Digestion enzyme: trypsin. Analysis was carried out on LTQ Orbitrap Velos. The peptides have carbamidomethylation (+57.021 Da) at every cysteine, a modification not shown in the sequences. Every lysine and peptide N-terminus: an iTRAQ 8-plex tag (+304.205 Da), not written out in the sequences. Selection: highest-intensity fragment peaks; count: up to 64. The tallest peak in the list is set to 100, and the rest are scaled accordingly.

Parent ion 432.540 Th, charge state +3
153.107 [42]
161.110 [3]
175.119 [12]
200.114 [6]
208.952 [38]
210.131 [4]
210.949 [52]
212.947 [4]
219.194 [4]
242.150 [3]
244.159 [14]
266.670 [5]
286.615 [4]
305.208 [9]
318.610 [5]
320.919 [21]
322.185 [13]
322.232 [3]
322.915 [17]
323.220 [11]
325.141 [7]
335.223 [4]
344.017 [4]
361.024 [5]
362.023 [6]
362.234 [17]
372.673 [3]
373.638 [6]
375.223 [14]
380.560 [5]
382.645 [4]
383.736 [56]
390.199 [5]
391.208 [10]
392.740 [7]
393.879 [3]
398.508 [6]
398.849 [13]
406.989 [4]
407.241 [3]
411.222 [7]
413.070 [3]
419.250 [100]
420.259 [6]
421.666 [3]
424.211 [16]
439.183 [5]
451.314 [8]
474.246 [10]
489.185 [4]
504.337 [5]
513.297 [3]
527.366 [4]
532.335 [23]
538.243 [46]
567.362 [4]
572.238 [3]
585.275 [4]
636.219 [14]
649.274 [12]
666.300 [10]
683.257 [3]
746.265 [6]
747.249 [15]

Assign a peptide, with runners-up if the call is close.
NLQM(+15.99)S(+79.97)FR
Estimated confidence: confident, 99%

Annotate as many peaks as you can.
419.250 → b1
538.243 → y4-H3PO4
532.335 → b2
747.249 → y5-NH3
636.219 → y4
322.185 → y2
175.119 → y1
666.300 → y5-H3PO4
391.208 → y3-H3PO4
746.265 → y5-H2O
373.638 → y5-H2O(2+)
504.337 → a2
318.610 → y4(2+)
390.199 → y6-H3PO4(2+)
439.183 → y6(2+)
382.645 → y5(2+)
489.185 → y3
286.615 → y4-CH4SO(2+)

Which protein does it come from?
Aspartate/glutamate/uridylate kinase domain-containing protein (PTTT1_LOCUS29090, A0A8J9SBH2), residues 82 to 88.